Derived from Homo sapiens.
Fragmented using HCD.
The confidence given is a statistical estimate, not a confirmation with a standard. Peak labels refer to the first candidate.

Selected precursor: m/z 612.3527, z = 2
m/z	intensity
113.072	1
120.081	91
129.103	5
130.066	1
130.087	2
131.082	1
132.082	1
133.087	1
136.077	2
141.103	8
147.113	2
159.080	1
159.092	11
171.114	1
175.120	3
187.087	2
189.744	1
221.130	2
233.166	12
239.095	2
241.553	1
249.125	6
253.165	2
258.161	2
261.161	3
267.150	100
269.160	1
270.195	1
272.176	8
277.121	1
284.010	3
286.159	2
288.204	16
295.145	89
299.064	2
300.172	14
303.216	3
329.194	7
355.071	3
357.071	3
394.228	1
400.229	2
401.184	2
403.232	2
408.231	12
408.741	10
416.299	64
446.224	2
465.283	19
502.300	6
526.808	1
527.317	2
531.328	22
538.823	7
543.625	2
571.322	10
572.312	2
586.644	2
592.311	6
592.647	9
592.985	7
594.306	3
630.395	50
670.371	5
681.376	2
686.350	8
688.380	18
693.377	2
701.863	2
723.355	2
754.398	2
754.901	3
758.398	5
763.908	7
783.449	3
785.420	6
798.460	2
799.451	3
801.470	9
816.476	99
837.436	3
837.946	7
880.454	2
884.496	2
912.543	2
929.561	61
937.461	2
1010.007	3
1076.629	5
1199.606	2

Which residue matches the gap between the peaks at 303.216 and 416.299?
The separation is 113.083, consistent with leucine or isoleucine (L/I) at residue mass 113.084.

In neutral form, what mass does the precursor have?
The m/z less the proton mass (1.00728), all multiplied by 2, is 1222.691 Da.

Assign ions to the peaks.
120.08 imm. F | 129.10 y1-H2O | 130.09 y1-NH3 | 147.11 y1 | 159.09 imm. W | 233.17 int(FI-CO) | 258.16 int(WV-CO) | 261.16 int(FI) | 267.15 a2 | 270.20 int(LR) | 272.18 int(IW-CO) | 286.16 int(WV) | 295.15 b2 | 300.17 int(IW) | 303.22 y2 | 400.23 y6-NH3++ | 401.18 int(WVD) | 408.23 b3 | 408.74 y6++ | 416.30 y3 | 465.28 y7++ | 531.33 y4 | 538.82 y8++ | 594.31 b4 | 630.40 y5 | 693.38 b5 | 798.46 y6-H2O | 799.45 y6-NH3 | 816.48 y6 | 929.56 y7 | 1076.63 y8

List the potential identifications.
FFIWVDLRK (firm, 99%)